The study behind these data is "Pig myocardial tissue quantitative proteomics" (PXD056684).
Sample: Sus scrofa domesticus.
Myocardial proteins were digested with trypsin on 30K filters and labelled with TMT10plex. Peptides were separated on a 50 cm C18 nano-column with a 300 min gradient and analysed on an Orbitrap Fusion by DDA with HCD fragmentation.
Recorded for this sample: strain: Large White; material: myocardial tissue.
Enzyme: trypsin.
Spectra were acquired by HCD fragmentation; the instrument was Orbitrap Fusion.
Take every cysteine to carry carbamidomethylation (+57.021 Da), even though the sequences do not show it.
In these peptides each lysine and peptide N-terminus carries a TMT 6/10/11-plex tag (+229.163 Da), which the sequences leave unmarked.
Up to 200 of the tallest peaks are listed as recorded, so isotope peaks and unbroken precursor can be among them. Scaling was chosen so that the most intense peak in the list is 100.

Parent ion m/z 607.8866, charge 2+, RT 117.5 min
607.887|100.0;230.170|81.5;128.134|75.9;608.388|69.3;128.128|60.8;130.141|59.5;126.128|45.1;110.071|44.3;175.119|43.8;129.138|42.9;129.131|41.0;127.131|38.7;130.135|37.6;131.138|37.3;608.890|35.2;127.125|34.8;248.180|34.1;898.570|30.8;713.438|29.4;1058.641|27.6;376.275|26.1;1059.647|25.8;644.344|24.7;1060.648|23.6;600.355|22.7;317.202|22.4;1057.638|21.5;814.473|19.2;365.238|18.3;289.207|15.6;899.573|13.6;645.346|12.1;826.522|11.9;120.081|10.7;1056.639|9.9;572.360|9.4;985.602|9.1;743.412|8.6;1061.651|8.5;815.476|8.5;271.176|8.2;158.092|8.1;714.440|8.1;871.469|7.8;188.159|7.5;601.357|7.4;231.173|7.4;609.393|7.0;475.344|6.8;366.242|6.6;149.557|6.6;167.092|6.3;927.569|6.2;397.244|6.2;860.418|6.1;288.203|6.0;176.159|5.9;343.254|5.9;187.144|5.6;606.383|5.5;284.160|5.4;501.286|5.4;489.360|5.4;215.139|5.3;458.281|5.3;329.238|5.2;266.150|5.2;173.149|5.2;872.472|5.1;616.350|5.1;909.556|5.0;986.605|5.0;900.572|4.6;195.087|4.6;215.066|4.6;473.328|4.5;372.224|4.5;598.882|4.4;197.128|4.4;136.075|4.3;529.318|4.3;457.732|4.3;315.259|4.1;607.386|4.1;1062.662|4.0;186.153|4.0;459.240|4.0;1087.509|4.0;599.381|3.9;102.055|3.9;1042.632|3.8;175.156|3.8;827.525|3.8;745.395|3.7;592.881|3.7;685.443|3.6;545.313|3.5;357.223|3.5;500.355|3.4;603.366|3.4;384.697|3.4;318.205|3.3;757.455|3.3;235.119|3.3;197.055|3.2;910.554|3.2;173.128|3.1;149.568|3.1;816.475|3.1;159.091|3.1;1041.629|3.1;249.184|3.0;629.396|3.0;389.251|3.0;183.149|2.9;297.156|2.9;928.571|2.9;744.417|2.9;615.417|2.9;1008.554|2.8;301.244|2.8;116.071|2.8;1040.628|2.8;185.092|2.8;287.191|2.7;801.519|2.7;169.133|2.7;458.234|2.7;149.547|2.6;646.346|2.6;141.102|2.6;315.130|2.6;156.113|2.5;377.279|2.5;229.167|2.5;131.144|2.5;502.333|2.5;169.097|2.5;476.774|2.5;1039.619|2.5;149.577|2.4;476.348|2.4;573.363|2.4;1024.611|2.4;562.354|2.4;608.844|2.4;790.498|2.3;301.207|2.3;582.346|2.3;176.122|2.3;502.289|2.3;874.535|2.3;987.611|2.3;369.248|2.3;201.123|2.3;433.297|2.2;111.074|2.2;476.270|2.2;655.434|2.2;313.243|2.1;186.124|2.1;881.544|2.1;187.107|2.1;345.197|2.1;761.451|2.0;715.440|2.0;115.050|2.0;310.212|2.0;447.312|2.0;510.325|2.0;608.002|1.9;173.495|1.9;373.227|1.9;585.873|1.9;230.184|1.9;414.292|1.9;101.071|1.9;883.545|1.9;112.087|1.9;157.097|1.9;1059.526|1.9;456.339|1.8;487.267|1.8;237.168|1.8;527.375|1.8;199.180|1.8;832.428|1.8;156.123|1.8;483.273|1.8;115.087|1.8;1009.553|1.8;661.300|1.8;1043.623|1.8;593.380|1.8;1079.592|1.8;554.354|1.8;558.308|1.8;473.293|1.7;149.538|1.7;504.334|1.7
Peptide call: SPSVLLTLR (99%)
Modifications: only the fixed ones
Chemical formula: C52[13C]4H100N13[15N]O15
Calculated monoisotopic mass: 1213.7597 Da
Mass error: -0.9 ppm
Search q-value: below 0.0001
Neutral mass: 1213.759 Da
Order not shown by the fragments: none
Fragment assignments: y1 = 175.119; y2 = 288.203; y3 = 389.251; y4 = 502.333; y5 = 615.417; y7 = 801.519; y8 = 898.570; b1 = 317.202; b3 = 501.286; b4 = 600.355; b5 = 713.438; b6 = 826.522; b7 = 927.569; y1-NH3 = 158.092; y2-NH3 = 271.176; y3-NH3 = 372.224; y8-NH3 = 881.544; b3-H2O = 483.273; b4-H2O = 582.346; b7-H2O = 909.556; a1 = 289.207; a3 = 473.293; a4 = 572.360; a5 = 685.443; a7 = 899.573; p-H2O(2+) = 598.882; p(2+) = 607.887; int. PSV-H2O = 266.150; int. PSV = 284.160; int. PSVL = 397.244; int. PSVLL = 510.325; imm. R-NH3 = 112.087; cleaved tag = 230.170; tag reporter = 126.128; tag reporter = 127.125; tag reporter = 127.131; tag reporter = 128.128; tag reporter = 128.134; tag reporter = 129.131; tag reporter = 129.138; tag reporter = 130.135; tag reporter = 130.141; tag reporter = 131.138; tag reporter = 131.144; y1 M+1 = 176.122; cleaved tag M+1 = 231.173; b1 M+1 = 318.205; y3-NH3 M+1 = 373.227; b3 M+1 = 502.289; a4 M+1 = 573.363; p-H2O(2+) M+1 = 599.381; b4 M+1 = 601.357; p(2+) M+1 = 608.388; p(2+) M+2 = 608.890; p(2+) M+3 = 609.393; b5 M+1 = 714.440; b5 M+2 = 715.440; b6 M+1 = 827.525; a7 M+1 = 900.572; b7-H2O M+1 = 910.554; b7 M+1 = 928.571
Likely also present: VEADVAGHGQEVLIR (3+, m/z 608.00): b2 = 458.281; y4 = 500.355; b3 = 529.318; y5 = 629.396; b4 = 644.344; b5 = 743.412; y6 = 757.455; y7 = 814.473; b7 = 871.469; y9 = 1008.554; y10 = 1079.592